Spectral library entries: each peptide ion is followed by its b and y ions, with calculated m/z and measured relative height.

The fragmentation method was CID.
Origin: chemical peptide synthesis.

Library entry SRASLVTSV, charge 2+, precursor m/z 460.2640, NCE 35
[201.6084]=32 [b4++]
[205.1183]=396 [y2]
[244.1404]=63 [b2]
[306.1660]=523 [y3]
[315.1775]=16 [b3]
[358.2085]=32 [b7++]
[402.2096]=666 [b4]
[405.2344]=95 [y4]
[515.2936]=127 [b5]
[614.3621]=999 [b6]
[676.3876]=32 [y7]
[715.4097]=666 [b7]
[802.4418]=301 [b8]

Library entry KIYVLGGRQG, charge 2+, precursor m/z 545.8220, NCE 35
[204.0979]=23 [y2]
[242.1863]=115 [b2]
[360.1990]=23 [y3]
[405.2496]=69 [b3]
[417.2205]=115 [y4]
[425.2325]=11 [y8++]
[444.2767]=46 [b8++]
[474.2419]=804 [y5]
[481.7745]=34 [y9++]
[504.3181]=184 [b4]
[508.3060]=712 [b9++]
[587.3260]=643 [y6]
[617.4021]=287 [b5]
[674.4236]=57 [b6]
[686.3944]=356 [y7]
[731.4450]=34 [b7]
[849.4577]=999 [y8]
[887.5461]=57 [b8]
[962.5418]=413 [y9]

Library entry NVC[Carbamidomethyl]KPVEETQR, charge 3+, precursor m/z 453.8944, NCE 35
[214.1186]=70 [b2]
[404.2252]=20 [y3]
[414.2076]=20 [b7++]
[493.7669]=20 [y8++]
[533.2678]=20 [y4]
[573.7822]=999 [y9++]
[623.3165]=10 [y10++]
[662.3104]=10 [y5]
[858.4316]=10 [y7]

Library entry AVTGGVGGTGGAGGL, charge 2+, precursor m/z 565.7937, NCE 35
[171.1128]=20 [b2]
[189.1234]=40 [y2]
[246.1448]=90 [y3]
[272.1605]=110 [b3]
[317.1819]=30 [y4]
[329.1819]=20 [b4]
[374.2034]=70 [y5]
[386.2034]=60 [b5]
[431.2249]=190 [y6]
[485.2718]=769 [b6]
[532.2725]=90 [y7]
[542.2933]=190 [b7]
[589.2940]=170 [y8]
[599.3148]=50 [b8]
[646.3155]=999 [y9]
[700.3624]=180 [b9]
[745.3839]=70 [y10]
[757.3839]=80 [b10]
[802.4053]=50 [y11]
[814.4053]=60 [b11]
[859.4268]=270 [y12]
[885.4424]=230 [b12]
[942.4639]=150 [b13]
[960.4745]=30 [y13]
[999.4854]=200 [b14]

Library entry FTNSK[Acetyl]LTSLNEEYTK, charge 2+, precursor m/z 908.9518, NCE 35
[363.1663]=10 [b3]
[411.2238]=100 [y3]
[450.1983]=20 [b4]
[540.2664]=100 [y4]
[620.3038]=120 [b5]
[669.3090]=100 [y5]
[684.3563]=20 [y11++]
[703.8436]=10 [b12++]
[727.8723]=20 [y12++]
[733.3879]=160 [b6]
[783.3519]=440 [y6]
[784.8937]=140 [y13++]
[785.3752]=20 [b13++]
[834.4356]=110 [b7]
[835.4176]=40 [y14++]
[835.8990]=10 [b14++]
[896.4360]=220 [y7]
[921.4677]=10 [b8]
[983.4680]=689 [y8]
[1034.5516]=70 [b9]
[1084.5157]=999 [y9]
[1148.5946]=30 [b10]
[1197.5997]=759 [y10]
[1277.6372]=60 [b11]
[1367.7053]=120 [y11]
[1406.6798]=70 [b12]
[1454.7373]=100 [y12]
[1568.7803]=20 [y13]
[1569.7432]=60 [b13]
[1670.7908]=40 [b14]

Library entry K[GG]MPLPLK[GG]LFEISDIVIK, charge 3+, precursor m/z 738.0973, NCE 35
[260.1969]=90 [y2]
[292.6649]=10 [b4++]
[294.1918]=30 [y5++]
[341.1913]=30 [b5++]
[359.2653]=100 [y3]
[374.1856]=430 [b2]
[394.2498]=30 [y7++]
[397.7333]=30 [b6++]
[471.2384]=60 [b3]
[472.3493]=130 [y4]
[518.8022]=220 [b7++]
[532.3054]=70 [y9++]
[575.3442]=280 [b8++]
[584.3224]=490 [b4]
[587.3763]=190 [y5]
[588.8474]=160 [y10++]
[648.8785]=470 [b9++]
[674.4083]=460 [y6]
[681.3752]=220 [b5]
[709.9163]=729 [y11++]
[713.3998]=739 [b10++]
[766.4583]=80 [y12++]
[769.9418]=280 [b11++]
[787.4924]=430 [y7]
[794.4593]=190 [b6]
[813.4578]=260 [b12++]
[814.9847]=519 [y13++]
[870.9713]=190 [b13++]
[916.5350]=440 [y8]
[920.0532]=999 [y15++]
[927.5133]=160 [b14++]
[977.0475]=500 [b15++]
[985.5734]=230 [y16++]
[1033.5896]=260 [b16++]
[1036.5972]=110 [b7]
[1063.6034]=460 [y9]
[1149.6813]=40 [b8]
[1176.6875]=220 [y10]

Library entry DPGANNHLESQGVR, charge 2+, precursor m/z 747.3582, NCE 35
[546.2994]=30 [y5]
[612.8076]=10 [y11++]
[641.3184]=140 [y12++]
[675.3420]=30 [y6]
[689.8447]=999 [y13++]
[788.4261]=20 [y7]
[925.4850]=20 [y8]
[948.4170]=10 [b9]
[1039.5280]=10 [y9]
[1153.5708]=10 [y10]

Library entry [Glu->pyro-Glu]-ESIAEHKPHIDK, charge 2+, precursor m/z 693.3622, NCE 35
[262.1397]=110 [y2]
[312.1554]=80 [b3]
[375.2238]=90 [y3]
[383.1925]=90 [b4]
[437.7483]=150 [y7++]
[502.2696]=30 [y8++]
[506.2540]=80 [b9++]
[512.2827]=130 [y4]
[537.7881]=100 [y9++]
[562.7960]=350 [b10++]
[594.3302]=40 [y10++]
[609.3355]=809 [y5]
[620.3094]=999 [b11++]
[649.2940]=370 [b6]
[737.4304]=250 [y6]
[777.3890]=639 [b7]
[874.4894]=360 [y7]
[1003.5320]=50 [y8]
[1011.5007]=140 [b9]
[1074.5691]=20 [y9]
[1124.5847]=230 [b10]
[1239.6117]=80 [b11]

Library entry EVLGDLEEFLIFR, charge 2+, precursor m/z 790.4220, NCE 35
[229.1183]=100 [b2]
[322.1874]=490 [y2]
[342.2024]=100 [b3]
[399.2238]=80 [b4]
[435.2714]=629 [y3]
[477.2582]=20 [y7++]
[514.2507]=100 [b5]
[548.3555]=390 [y4]
[591.3137]=50 [y9++]
[627.3348]=180 [b6]
[676.3665]=999 [y11++]
[695.4239]=340 [y5]
[725.9006]=110 [y12++]
[756.3774]=160 [b7]
[824.4665]=539 [y6]
[885.4200]=140 [b8]
[953.5091]=649 [y7]
[1032.4884]=240 [b9]
[1066.5931]=290 [y8]
[1145.5725]=310 [b10]
[1181.6201]=210 [y9]
[1238.6416]=360 [y10]
[1258.6565]=420 [b11]
[1351.7256]=150 [y11]
[1405.7250]=110 [b12]

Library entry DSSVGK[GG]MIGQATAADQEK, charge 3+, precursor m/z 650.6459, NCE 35
[203.0663]=20 [b2]
[260.1241]=10 [y4++]
[276.1554]=20 [y2]
[290.0983]=20 [b3]
[331.1612]=10 [y6++]
[344.6667]=10 [b6++]
[381.6851]=60 [y7++]
[389.1667]=80 [b4]
[404.2140]=50 [y3]
[410.1869]=20 [b7++]
[417.2036]=40 [y8++]
[446.1881]=30 [b5]
[466.7289]=50 [b8++]
[481.2329]=100 [y9++]
[495.2397]=20 [b9++]
[509.7436]=200 [y10++]
[519.2409]=220 [y4]
[559.2690]=150 [b10++]
[566.2856]=120 [y11++]
[590.2780]=509 [y5]
[594.7875]=240 [b11++]
[631.8059]=999 [y12++]
[661.3151]=340 [y6]
[680.8299]=80 [b13++]
[688.3260]=120 [b6]
[716.3484]=70 [b14++]
[752.8748]=130 [y13++]
[762.3629]=470 [y7]
[773.8619]=80 [b15++]
[781.3856]=609 [y14++]
[819.3665]=80 [b7]
[830.9198]=280 [y15++]
[833.4000]=260 [y8]
[837.8912]=40 [b16++]
[874.4358]=320 [y16++]
[902.4125]=70 [b17++]
[932.4506]=170 [b8]
[961.4585]=30 [y9]
[989.4720]=50 [b9]
[1018.4800]=60 [y10]
[1117.5306]=30 [b10]
[1188.5677]=10 [b11]

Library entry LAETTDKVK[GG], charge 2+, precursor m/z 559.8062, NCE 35
[185.1284]=250 [b2]
[261.1557]=659 [y1]
[302.1767]=40 [y4++]
[314.1711]=280 [b3]
[352.7005]=30 [y5++]
[360.2242]=210 [y2]
[403.2243]=40 [y6++]
[415.2187]=210 [b4]
[429.7320]=60 [b8++]
[467.7456]=490 [y7++]
[488.3191]=330 [y3]
[503.2642]=999 [y8++]
[516.2664]=220 [b5]
[603.3461]=759 [y4]
[631.2933]=190 [b6]
[704.3937]=779 [y5]
[759.3883]=230 [b7]
[805.4414]=859 [y6]
[858.4567]=789 [b8]
[934.4840]=440 [y7]
[1005.5211]=70 [y8]